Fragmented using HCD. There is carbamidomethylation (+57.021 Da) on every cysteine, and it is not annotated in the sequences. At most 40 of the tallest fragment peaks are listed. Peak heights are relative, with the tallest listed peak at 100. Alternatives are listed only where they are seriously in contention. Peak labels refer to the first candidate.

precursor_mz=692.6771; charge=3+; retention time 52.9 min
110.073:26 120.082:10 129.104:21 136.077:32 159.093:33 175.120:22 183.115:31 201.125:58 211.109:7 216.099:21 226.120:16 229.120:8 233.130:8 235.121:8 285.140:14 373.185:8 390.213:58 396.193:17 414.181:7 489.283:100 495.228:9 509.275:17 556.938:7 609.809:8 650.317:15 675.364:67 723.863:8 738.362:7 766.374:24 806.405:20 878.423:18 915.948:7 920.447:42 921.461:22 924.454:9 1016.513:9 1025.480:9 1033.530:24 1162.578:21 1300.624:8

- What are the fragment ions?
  [(110.07, "immonium H"), (120.08, "immonium F"), (159.09, "immonium W"), (175.12, "y1"), (201.13, "a2"), (211.11, "b2-H2O"), (216.10, "TN internal"), (229.12, "b2"), (373.19, "y3-NH3"), (390.21, "y3"), (414.18, "FHE internal"), (489.28, "y4"), (650.32, "y10^2+"), (675.36, "y5"), (723.86, "y11^2+"), (806.41, "y6"), (878.42, "b15-H2O^2+"), (915.95, "y15-NH3^2+"), (920.45, "y7"), (924.45, "y15^2+"), (1016.51, "y8-NH3"), (1025.48, "b9-H2O"), (1033.53, "y8"), (1162.58, "y9")]

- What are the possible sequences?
  1. EVTNSVFHEINMWVSQR, probability 99%